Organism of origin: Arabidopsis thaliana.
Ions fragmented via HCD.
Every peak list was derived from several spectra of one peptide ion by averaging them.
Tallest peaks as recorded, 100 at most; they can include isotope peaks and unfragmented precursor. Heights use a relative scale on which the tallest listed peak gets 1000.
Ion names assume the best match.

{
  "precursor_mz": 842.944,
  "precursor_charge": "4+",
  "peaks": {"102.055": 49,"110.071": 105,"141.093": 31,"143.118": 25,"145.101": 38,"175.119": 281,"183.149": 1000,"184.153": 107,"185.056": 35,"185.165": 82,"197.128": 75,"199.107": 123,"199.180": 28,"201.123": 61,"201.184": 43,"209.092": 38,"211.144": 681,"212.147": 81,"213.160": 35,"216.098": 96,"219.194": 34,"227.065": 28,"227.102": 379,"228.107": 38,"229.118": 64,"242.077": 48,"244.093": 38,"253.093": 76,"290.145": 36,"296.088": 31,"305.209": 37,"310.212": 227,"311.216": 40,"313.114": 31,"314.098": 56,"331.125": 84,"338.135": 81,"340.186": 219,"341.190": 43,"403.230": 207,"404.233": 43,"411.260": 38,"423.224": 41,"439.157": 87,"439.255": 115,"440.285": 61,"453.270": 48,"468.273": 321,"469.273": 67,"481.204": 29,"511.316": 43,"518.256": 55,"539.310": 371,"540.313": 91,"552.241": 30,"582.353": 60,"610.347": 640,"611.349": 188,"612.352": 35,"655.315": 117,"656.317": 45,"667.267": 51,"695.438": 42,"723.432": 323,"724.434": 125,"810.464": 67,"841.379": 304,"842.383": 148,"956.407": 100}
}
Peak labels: 610.347 b3; 539.310 b2; 723.432 b4; 468.273 b1; 175.119 y1; 310.212 internal LVP; 340.186 internal PEI; 403.230 y3; 611.349 b3 iso1; 724.434 b4 iso1; 655.315 y5; 439.255 internal PIVE; 110.071 immonium H; 956.407 y8; 540.313 b2 iso1; 439.157 internal DGEH; 331.125 internal SQD; 469.273 b1 iso1; 810.464 b5; 440.285 a1; 582.353 a3; 518.256 y4; 102.055 immonium E; 453.270 internal PEIL; 656.317 y5 iso1; 341.190 internal PEI iso1; 511.316 a2; 404.233 y3 iso1; 695.438 a4; 311.216 internal LVP iso1; 305.209 tag ion; 290.145 y2; 612.352 b3 iso2; 313.114 internal SQD-H2O; 481.204 internal HDID
Leading candidate: [iTRAQ8plex]-YAAISQDSGLVPIVEPEILLDGEHDIDR (fairly confident)
Mods: an iTRAQ 8-plex tag on the N-terminus
Chemical formula: C142[13C]7H238N37[15N]O50
Calculated monoisotopic mass: 3367.7454 Da
Matched intensity: 52%
Cleavages seen: 11 of 27
Source protein: Fructose-bisphosphate aldolase 2, chloroplastic (FBA2, Q944G9)
Protein positions: 211-238
Protein's organism: Arabidopsis thaliana